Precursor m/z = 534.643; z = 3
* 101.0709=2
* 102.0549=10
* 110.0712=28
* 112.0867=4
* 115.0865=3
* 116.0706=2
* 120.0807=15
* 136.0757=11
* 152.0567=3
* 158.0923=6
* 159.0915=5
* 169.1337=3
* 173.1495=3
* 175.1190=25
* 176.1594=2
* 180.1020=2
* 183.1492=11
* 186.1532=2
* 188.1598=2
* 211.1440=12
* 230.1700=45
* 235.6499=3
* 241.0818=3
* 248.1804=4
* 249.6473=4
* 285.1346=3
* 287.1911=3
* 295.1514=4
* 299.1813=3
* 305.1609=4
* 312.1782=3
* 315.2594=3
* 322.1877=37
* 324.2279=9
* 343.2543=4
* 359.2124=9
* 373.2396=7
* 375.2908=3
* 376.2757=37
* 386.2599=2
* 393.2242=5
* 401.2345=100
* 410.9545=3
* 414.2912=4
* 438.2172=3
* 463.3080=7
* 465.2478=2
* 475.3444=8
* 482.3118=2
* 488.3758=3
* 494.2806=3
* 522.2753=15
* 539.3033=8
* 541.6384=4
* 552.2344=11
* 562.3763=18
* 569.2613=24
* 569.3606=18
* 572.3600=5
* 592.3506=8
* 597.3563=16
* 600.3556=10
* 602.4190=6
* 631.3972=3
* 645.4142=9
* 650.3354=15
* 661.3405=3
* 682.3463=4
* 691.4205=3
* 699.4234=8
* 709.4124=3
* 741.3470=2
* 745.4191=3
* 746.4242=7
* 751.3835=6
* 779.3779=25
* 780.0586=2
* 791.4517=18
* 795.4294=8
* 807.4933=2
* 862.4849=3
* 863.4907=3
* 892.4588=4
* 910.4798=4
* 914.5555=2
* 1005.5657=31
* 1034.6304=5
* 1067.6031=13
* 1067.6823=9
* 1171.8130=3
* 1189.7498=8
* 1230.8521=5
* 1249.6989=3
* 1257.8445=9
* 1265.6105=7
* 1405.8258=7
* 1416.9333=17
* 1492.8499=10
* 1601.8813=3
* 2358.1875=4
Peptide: [TMT6plex]-GNPVPILIPC[Carbamidomethyl]HR (99%)
Calculated mass: 1600.9075 Da | Source protein: Methylated-DNA--protein-cysteine methyltransferase (MGMT, P16455) | Stretches of unproven order: P3-V4, P5-I6, P9-C10
Ion assignments:
| m/z | ion |
|---|---|
| 110.0712 | imm(H) |
| 112.0867 | imm(R-NH3) |
| 158.0923 | y1-NH3 |
| 175.1190 | y1 |
| 230.1700 | intact tag |
| 285.1346 | y4 2+ |
| 287.1911 | b1 |
| 295.1514 | y2-NH3 |
| 312.1782 | y2 |
| 324.2279 | internal PIL |
| 373.2396 | a2 |
| 401.2345 | b2 |
| 552.2344 | y4-NH3 |
| 569.2613 | y4 |
| 569.3606 | a4 |
| 597.3563 | b4 |
| 682.3463 | y5 |
| 795.4294 | y6 |
| 807.4933 | b6 |
| 1005.5657 | y8 |

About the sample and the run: Organism(s): Homo sapiens. The sample: material: esophageal biopsy; multiplexed: Barrett's esophagus, paired adjacent normal and non-Barrett's control biopsies. enzyme=trypsin. Data were collected on Q Exactive HF-X. Fragments with a clear isotope pattern were recalculated as singly charged ions.